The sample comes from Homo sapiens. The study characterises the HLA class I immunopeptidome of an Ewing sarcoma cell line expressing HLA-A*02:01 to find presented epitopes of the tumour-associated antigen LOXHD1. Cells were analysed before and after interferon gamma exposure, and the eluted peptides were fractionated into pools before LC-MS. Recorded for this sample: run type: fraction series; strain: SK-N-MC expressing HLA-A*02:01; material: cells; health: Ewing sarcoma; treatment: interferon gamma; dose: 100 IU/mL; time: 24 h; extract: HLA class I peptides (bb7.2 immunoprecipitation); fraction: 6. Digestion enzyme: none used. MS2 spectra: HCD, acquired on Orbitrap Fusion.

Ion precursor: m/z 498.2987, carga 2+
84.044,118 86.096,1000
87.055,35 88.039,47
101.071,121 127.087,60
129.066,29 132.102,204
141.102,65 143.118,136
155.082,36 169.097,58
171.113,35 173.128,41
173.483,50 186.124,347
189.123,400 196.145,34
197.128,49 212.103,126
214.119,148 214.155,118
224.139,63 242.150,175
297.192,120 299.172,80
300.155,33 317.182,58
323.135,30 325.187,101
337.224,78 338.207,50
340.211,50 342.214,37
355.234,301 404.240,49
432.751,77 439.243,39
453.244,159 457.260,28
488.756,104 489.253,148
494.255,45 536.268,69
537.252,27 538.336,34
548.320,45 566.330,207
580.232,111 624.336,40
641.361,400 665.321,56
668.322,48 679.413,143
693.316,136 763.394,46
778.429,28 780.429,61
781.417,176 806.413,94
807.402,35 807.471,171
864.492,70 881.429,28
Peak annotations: 86.096 -> imm. L/I | 189.123 -> y2 | 641.361 -> y7 | 355.234 -> b3 | 566.330 -> b6 | 132.102 -> y1 | 242.150 -> b2 | 807.471 -> b8 | 453.244 -> int(PGGLQ) | 679.413 -> b7 | 212.103 -> int(PGG) | 101.071 -> a1 | 214.155 -> a2 | 84.044 -> imm. Q-NH3 | 325.187 -> int(LPGG) | 299.172 -> y3-H2O | 337.224 -> b3-H2O | 864.492 -> b9 | 224.139 -> b2-H2O | 127.087 -> int(PG-CO) | 317.182 -> y3 | 338.207 -> b3-NH3 | 548.320 -> b6-H2O | 624.336 -> y7-NH3 | 155.082 -> int(PG) | 171.113 -> y2-H2O | 538.336 -> a6 | 300.155 -> y3-NH3
Candidates, best first:
#1 QLLPGGLQGL, 99%
Calculated mass: 994.5811 Da | Precursor mass error: +1.7 ppm | Intensity explained: 62% | Bonds covered: 6 of 9 | Source protein: General transcription factor IIH subunit 4 (GTF2H4, Q92759) | Protein positions: 99-108 | Neutral mass: 994.583 Da